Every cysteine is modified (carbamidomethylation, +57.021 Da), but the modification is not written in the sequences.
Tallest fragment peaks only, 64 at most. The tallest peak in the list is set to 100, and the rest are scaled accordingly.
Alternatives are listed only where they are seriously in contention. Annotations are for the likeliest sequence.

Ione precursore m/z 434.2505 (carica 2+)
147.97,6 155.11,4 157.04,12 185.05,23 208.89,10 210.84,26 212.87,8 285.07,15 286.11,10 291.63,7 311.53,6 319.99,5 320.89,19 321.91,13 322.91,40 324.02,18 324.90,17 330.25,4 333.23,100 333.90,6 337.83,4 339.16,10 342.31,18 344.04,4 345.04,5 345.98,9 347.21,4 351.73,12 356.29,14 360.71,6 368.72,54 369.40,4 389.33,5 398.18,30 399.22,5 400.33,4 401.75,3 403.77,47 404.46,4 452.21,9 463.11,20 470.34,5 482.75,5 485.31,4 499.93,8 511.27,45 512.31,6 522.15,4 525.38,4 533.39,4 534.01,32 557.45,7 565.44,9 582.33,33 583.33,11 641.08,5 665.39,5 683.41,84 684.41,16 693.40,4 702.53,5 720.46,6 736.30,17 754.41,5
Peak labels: 147.97 (y1 +E) | 285.07 (y2 +H) | 398.18 (y3 +L) | 511.27 (y4 +L) | 582.33 (y5 +A) | 291.63 (y5^2+) | 683.41 (y6 +T) | 342.31 (y6^2+) | 754.41 (y7 +A) | 185.05 (b2 +LA) | 286.11 (b3 +T) | 470.34 (b5 +AL) | 720.46 (b7 +LH) | 665.39 (y6-H2O) | 339.16 (b4-H2O) | 452.21 (b5-H2O) | 565.44 (b6-H2O) | 157.04 (a2) | 399.22 (y3 isotope) | 512.31 (y4 isotope) | 684.41 (y6 isotope)
Peptide candidates:
  LATALLHE, almost certain, 99%
Monoisotopic mass: 866.4862 Da
Error: +0.3 ppm
Backbone bonds with an ion: 7 of 7
Organism: Schizosaccharomyces pombe
Residues the ladder does not order: none

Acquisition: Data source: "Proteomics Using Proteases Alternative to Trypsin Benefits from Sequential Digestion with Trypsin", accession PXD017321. The origin of the sample is Schizosaccharomyces pombe OY26. Which instrument and fragmentation? LTQ Orbitrap Elite and CID. Low-resolution MS/MS; allow 0.5 m/z on fragment masses.